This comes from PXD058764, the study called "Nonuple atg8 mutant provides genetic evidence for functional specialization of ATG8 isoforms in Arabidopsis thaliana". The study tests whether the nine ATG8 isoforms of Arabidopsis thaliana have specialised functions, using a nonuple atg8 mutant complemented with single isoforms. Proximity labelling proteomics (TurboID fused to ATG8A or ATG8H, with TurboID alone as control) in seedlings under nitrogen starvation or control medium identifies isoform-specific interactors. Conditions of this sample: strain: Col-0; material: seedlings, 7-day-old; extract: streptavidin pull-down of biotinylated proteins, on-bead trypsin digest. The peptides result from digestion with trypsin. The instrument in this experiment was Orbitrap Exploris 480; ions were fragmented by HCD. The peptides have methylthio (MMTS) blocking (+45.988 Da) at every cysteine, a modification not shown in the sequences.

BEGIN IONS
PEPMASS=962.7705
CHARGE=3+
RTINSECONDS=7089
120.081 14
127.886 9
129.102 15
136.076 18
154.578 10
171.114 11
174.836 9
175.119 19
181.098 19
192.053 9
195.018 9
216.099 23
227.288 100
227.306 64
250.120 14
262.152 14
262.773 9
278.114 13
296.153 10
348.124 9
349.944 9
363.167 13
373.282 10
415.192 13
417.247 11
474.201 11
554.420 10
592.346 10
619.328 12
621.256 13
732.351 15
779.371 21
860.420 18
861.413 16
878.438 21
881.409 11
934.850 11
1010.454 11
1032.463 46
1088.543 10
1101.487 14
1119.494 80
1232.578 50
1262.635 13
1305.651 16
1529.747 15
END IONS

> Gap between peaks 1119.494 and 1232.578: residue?
A difference of 113.084 is observed; it matches leucine or isoleucine (L/I), residue mass 113.084.

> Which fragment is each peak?
y10 = 1119.494, y11 = 1232.578, y9 = 1032.463, b2 = 216.099, y1 = 175.119, y7 = 860.420, y6 = 732.351, y14 = 1529.747, y10-H2O = 1101.487, imm F = 120.081, b5 = 621.256, b3 = 363.167, y3 = 417.247, b4-H2O = 474.201, b8 = 1010.454, b7 = 881.409, int. MDT = 348.124

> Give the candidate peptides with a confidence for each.
1. TNFEEFLEMDTPTVISGDQDAELER [99%]

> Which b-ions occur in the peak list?
b2, b3, b5, b7 and b8.